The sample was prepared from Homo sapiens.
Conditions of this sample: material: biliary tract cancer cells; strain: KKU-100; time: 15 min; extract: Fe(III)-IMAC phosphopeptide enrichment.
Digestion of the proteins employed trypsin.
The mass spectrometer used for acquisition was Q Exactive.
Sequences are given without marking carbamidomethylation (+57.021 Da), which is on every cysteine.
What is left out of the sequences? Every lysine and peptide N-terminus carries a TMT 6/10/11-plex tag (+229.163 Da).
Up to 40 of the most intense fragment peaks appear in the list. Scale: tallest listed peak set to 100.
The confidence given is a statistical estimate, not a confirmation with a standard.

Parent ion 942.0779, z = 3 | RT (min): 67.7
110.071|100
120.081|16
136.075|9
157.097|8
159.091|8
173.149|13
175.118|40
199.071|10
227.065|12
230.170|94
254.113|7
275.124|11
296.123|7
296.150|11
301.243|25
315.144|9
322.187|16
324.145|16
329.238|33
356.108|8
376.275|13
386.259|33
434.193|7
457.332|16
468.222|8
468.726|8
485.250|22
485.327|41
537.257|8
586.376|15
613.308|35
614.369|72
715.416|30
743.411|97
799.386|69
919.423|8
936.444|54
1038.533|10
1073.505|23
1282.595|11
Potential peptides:
#1 VGVEEPS[Phospho]EEDQNEHHWQYFR: 0.99
Precursor mass error: -0.4 ppm | Share of listed intensity explained: 93% | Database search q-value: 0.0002 | Protein: Sodium/hydrogen exchanger 7 (SLC9A7, Q96T83) | Taxon: Homo sapiens | Order not fixed by the main ion series: P6-E13
Assigned peaks:
110.071 H immonium
120.081 F immonium
136.075 Y immonium
157.097 int(GV)
159.091 W immonium
175.118 y1+
230.170 cleaved tag
275.124 int(HH)
296.150 int(HW-CO)
301.243 a1+
315.144 int(WQ)
322.187 y2+
324.145 int(HW)
329.238 b1+
386.259 b2+
457.332 a3+
468.222 y3-NH3+
468.726 y6++
485.250 y3+
485.327 b3+
537.257 y7++
586.376 a4+
613.308 y4+
614.369 b4+
715.416 a5+
743.411 b5+
799.386 y5+
919.423 y6-NH3+
936.444 y6+
1038.533 b8-H3PO4+
1073.505 y7+
1282.595 b10-H3PO4+